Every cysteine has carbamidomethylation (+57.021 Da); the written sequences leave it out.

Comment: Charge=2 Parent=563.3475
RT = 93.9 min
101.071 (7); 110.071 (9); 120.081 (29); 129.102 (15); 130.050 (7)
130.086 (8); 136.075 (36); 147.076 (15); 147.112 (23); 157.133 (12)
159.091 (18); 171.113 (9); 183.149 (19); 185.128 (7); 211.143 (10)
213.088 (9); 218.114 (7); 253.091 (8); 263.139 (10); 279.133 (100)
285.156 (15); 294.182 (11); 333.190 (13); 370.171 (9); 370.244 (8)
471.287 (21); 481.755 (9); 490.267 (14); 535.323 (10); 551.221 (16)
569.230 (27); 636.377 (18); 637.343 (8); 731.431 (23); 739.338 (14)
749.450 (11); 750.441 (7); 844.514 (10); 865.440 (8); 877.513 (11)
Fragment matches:
y1 +K	147.112
y7	731.431
y8 +L	844.514
y9^2 +P	471.287
b2 +LA	185.128
y1-H2O	129.102
y1-NH3	130.086
a2	157.133
Possible peptides:
1) LAPLAVDSVLK, 90%
PTMs: none; Chemical formula: C52H92N12O15; Calculated mass: 1124.6805 Da; Intensity explained: 19%; Bond coverage: 4 of 10; Protein: T-complex protein 1 subunit delta (CAALFM_C402780WA, A0A1D8PLN3); Organism: Candida albicans; Termini: one end was not made by the enzyme

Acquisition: For digestion, trypsin was used. Fragmentation = HCD.